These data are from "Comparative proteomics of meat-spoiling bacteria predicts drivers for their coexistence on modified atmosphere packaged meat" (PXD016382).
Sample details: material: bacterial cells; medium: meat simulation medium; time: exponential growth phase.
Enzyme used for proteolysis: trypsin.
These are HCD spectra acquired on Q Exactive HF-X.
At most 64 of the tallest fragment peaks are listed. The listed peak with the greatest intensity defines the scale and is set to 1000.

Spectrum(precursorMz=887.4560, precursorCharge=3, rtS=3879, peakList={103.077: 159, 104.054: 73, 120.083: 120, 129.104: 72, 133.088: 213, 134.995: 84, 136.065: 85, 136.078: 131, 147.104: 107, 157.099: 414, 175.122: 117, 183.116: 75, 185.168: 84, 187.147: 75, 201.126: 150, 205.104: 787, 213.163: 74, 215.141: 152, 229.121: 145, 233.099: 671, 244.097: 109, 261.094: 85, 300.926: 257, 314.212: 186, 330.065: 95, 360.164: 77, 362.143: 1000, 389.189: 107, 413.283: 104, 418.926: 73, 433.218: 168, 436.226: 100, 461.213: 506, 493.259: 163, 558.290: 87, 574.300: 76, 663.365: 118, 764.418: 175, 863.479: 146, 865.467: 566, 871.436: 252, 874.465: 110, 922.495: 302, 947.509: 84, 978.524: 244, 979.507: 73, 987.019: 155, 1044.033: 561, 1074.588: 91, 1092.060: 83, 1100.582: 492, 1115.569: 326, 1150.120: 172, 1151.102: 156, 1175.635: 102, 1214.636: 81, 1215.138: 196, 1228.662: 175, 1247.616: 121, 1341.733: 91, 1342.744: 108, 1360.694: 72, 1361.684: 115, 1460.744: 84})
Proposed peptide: TMEVINENPYQLIHDVTGIGFNR
Confidence: high, 99%
Molecular formula: C117H182N32O37S
Precursor error: +14.9 ppm
Source protein: ATP-dependent RecD2 DNA helicase (recD2, A0A1D2LFR3)
Neutral mass: 2659.346 Da
Order not shown by the fragments: T1-M2, P9-Q11, G18-I19, G20-N22
Fragment ions:
175.122 y1+
493.259 y4+
663.365 y6+
764.418 y7+
863.479 y8+
978.524 y9+
1115.569 y10+
558.290 y10++
1228.662 y11+
1341.733 y12+
865.467 y15++
922.495 y16++
987.019 y17++
1044.033 y18++
1100.582 y19++
1150.120 y20++
1214.636 y21++
233.099 b2+
362.143 b3+
461.213 b4+
574.300 b5+
1092.060 y19-NH3++
205.104 a2+
433.218 a4+
183.116 internal VT-H2O
185.168 internal VI-CO
201.126 internal VT
213.163 internal VI
229.121 internal EV
244.097 internal NE
261.094 internal ME
360.164 internal MEV
389.189 internal PYQ
104.054 Imm-M
120.083 Imm-F
136.078 Imm-Y
1215.138 y21++ isotope
1342.744 y12+ isotope